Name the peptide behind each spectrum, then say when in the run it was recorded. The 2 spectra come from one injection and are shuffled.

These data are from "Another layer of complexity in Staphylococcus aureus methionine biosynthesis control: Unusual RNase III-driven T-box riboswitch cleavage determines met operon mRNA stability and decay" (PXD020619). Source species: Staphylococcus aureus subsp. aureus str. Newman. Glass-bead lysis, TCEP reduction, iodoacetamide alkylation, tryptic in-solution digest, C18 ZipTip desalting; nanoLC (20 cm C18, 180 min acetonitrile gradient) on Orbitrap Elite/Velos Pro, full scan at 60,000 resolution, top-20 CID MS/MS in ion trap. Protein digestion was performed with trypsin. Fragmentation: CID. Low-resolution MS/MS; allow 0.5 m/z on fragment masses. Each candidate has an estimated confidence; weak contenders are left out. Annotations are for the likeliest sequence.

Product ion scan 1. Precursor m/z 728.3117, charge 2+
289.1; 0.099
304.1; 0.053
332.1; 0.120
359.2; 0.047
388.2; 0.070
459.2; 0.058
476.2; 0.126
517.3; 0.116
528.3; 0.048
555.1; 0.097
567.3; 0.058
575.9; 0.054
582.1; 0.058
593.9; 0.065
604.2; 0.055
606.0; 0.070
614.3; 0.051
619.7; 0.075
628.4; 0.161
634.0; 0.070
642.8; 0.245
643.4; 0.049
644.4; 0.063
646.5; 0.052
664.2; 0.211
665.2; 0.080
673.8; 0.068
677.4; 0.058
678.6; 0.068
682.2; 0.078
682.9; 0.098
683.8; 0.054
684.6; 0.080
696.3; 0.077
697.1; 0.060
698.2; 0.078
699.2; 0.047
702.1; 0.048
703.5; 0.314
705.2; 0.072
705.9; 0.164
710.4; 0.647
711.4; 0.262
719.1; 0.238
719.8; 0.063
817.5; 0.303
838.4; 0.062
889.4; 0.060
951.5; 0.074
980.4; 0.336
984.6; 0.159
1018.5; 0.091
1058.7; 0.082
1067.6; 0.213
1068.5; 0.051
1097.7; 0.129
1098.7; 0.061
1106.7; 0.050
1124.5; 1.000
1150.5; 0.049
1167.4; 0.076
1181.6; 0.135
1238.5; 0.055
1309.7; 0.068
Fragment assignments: 289.1 [y3 +AAK] | 388.2 [y4 +V] | 517.3 [y5 +E] | 646.5 [y6 +E] | 703.5 [y7 +G] | 817.5 [y8 +N] | 980.4 [y9 +Y] | 1067.6 [y10 +S] | 1124.5 [y11 +G] | 642.8 [y12++ +C[Carbamidomethyl]] | 332.1 [b2 +[Carbamidomethyl]-NC[Carbamidomethyl]] | 476.2 [b4 +GS] | 1167.4 [b10] | 1238.5 [b11 +A] | 1309.7 [b12 +A] | 628.4 [y6-H2O] | 459.2 [b4-NH3] | 1150.5 [b10-NH3] | 304.1 [a2]
Proposed sequence: [Carbamidomethyl]-NC[Carbamidomethyl]GSYNGEEVAAK (prob. 0.85)
Eluted at 35.4 min

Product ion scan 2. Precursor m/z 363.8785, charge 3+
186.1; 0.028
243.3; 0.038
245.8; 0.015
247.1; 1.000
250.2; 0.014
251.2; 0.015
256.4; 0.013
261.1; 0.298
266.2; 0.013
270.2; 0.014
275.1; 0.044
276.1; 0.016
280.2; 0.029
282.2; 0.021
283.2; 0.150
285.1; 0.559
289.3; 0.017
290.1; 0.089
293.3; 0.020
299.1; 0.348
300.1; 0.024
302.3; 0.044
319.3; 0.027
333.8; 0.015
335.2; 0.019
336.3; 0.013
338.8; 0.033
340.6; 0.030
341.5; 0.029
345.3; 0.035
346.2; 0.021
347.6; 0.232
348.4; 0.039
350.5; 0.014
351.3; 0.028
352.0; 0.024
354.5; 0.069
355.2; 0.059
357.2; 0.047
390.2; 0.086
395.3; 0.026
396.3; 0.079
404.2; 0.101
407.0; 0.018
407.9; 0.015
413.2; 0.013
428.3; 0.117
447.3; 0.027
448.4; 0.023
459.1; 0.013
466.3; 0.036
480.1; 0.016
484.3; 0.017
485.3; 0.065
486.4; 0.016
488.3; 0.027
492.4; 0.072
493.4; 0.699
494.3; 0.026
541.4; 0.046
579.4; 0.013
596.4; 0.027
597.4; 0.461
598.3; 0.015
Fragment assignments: 283.2 [y3 +GAK[Label:13C(6)15N(2)]] | 396.3 [y4 +I] | 493.4 [y5 +P] | 247.1 [y5++] | 280.2 [b2 +LR[Label:13C(6)15N(4)]] | 466.3 [b4 +EG] | 597.4 [b5 +M] | 299.1 [b5++] | 347.6 [b6++ +P] | 404.2 [b7++ +I] | 290.1 [b5-H2O++] | 494.3 [y5 iso1] | 598.3 [b5 iso1]
Proposed sequence: LR[Label:13C(6)15N(4)]EGMPIGAK[Label:13C(6)15N(2)] (prob. 0.99)
Eluted at 36.8 min